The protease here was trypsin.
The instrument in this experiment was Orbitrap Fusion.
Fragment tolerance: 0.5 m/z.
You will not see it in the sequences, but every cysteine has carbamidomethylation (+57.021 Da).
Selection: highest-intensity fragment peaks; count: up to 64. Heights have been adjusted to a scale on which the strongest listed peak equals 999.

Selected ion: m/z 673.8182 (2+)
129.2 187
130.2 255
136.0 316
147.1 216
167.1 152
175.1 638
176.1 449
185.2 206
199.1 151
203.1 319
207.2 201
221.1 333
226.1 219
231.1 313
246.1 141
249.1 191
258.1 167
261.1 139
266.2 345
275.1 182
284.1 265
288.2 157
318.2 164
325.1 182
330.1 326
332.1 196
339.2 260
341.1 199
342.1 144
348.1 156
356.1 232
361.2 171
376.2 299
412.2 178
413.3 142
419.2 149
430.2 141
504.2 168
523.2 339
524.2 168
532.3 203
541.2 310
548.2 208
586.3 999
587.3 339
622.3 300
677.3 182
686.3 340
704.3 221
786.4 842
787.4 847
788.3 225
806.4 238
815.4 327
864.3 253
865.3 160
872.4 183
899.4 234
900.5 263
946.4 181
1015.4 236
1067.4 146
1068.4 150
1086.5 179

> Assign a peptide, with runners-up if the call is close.
- MAESLEYFTQK 0.99

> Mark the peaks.
147.1 = y1, 275.1 = y2, 376.2 = y3, 523.2 = y4, 686.3 = y5, 815.4 = y6, 1015.4 = y8, 203.1 = b2, 332.1 = b3, 419.2 = b4, 532.3 = b5, 258.1 = y2-NH3, 806.4 = b7-H2O, 175.1 = a2, 504.2 = a5, 136.0 = imm. Y

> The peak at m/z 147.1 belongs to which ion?
m/z 147.1 corresponds to y1, i.e. the last residue (K), charge 1+.

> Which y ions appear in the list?
y1, y2, y3, y4, y5, y6 and y8.

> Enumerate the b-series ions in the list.
b2, b3, b4 and b5.